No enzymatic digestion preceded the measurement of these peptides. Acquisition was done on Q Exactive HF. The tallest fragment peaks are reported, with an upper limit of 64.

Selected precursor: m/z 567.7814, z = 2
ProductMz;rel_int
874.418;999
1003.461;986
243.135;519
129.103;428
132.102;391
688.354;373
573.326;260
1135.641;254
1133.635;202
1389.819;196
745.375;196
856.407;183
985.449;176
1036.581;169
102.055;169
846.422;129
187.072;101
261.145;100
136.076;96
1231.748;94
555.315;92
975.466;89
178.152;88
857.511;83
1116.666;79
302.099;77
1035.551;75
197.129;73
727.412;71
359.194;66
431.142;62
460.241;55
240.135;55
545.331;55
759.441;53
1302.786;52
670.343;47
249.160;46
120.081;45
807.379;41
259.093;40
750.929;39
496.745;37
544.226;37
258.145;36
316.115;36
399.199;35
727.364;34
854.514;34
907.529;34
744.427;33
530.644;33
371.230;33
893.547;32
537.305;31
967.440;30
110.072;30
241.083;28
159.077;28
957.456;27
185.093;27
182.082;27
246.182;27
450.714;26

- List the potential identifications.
    KETTIDGEEL - 99%

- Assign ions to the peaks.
  - 102.055: imm E
- 132.102: y1
- 159.077: int(GE-CO)
- 187.072: int(GE)
- 240.135: b2-H2O
- 241.083: int(EE-H2O)
- 243.135: y2-H2O
- 258.145: b2
- 259.093: int(EE)
- 261.145: y2
- 302.099: int(DGE)
- 316.115: int(GEE)
- 359.194: b3
- 431.142: int(DGEE)
- 460.241: b4
- 544.226: y5-H2O
- 545.331: a5
- 555.315: b5-H2O
- 573.326: b5
- 670.343: b6-H2O
- 688.354: b6
- 727.364: b7-H2O
- 745.375: b7
- 846.422: a8
- 856.407: b8-H2O
- 874.418: b8
- 975.466: a9
- 985.449: b9-H2O
- 1003.461: b9

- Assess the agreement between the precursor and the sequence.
  Calculated m/z: 567.7799; error: +2.7 ppm.